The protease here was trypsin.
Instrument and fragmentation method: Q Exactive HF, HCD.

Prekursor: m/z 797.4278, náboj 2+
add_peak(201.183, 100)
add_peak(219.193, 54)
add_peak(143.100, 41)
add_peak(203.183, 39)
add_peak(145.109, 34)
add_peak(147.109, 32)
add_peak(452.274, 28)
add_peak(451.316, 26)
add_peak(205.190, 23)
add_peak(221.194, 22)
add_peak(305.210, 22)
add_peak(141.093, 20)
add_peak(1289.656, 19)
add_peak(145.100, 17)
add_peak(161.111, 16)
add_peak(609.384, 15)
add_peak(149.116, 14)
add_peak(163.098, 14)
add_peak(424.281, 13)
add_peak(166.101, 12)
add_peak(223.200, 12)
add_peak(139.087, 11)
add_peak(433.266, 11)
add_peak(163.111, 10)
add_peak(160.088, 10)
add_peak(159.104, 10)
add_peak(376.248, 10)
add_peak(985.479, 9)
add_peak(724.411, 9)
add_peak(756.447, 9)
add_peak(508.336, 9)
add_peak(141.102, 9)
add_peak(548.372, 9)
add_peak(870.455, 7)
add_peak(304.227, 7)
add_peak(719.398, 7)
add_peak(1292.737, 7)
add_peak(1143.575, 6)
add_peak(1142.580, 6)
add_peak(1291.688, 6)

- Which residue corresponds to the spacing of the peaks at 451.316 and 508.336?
  The match is glycine (G): gap 57.020, residue mass 57.021.

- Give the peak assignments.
  452.274: b1
451.316: y1
305.210: cleaved tag
609.384: y3
424.281: a1
985.479: b6
724.411: y4
508.336: y2
870.455: b5
1143.575: y8 isotope
1142.580: y8

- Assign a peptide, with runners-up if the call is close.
  [+304.2054]-FTTTDDTGK[+304.2054] [0.99]

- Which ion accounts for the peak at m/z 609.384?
  You are looking at y3 at m/z 609.384, which corresponds to the last 3 residues (TGK), charge 1+.